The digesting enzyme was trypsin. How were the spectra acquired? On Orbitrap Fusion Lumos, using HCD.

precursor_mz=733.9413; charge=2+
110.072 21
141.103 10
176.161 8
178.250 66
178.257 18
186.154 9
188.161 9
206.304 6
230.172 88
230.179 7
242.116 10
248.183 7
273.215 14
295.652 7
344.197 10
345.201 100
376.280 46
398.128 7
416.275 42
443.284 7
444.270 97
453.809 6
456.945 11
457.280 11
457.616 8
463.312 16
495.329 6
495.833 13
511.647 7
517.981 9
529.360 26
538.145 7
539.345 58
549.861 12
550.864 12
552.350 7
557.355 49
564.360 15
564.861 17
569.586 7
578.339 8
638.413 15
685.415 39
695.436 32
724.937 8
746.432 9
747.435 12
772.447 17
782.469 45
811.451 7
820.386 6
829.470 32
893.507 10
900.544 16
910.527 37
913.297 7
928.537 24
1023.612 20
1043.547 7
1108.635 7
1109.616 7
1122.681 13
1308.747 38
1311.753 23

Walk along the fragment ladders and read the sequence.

For precursor m/z 733.9413 and charge 2+: neutral mass 1465.868 Da.

Take water plus a proton (19.018) as the start and read the y series from the C-terminus:
y1 376.280: +357.262 = K(+229.16)
y2 539.345: +163.065 = Y
y3 638.413: +99.068 = V
y4 695.436: +57.023 = G
y5 782.469: +87.033 = S
y6 910.527: +128.058 = Q
y7 1023.612: +113.085 = L/I
y8 1122.681: +99.069 = V
MH+ minus the last y ion: 344.19 = D with the terminal +229.16

Series: b; read from: N-terminus; start: a proton (1.007):
b1 345.201: +344.194 = D with the terminal +229.16
b2 444.270: +99.069 = V
b3 557.355: +113.085 = L/I
b4 685.415: +128.060 = Q
b5 772.447: +87.032 = S
b6 829.470: +57.023 = G
b7 928.537: +99.067 = V
Subtracting water and the last b ion from MH+: 520.33 = a mass that would fit K(+229.16) + Y

[+229.1629]-DVIQSGVYK[+229.1629], calculated mass 1465.855 Da, is the peptide that was matched. The steps do not tell L from I, so the letters chosen there are not shown by the ladders.

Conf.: almost certain, 99%
Assignments: b1+ 345.201; b2+ 444.270; intact tag 230.172; y2+ 539.345; b3+ 557.355; y1+ 376.280; y5+ 782.469; a2+ 416.275; b4+ 685.415; y6+ 910.527; b6+ 829.470; y4+ 695.436; a3+ 529.360; b7+ 928.537; y7+ 1023.612; b5+ 772.447; a7+ 900.544; y3+ 638.413; y8+ 1122.681; y6-NH3+ 893.507; precursor-H2O++ 724.937; b6-H2O+ 811.451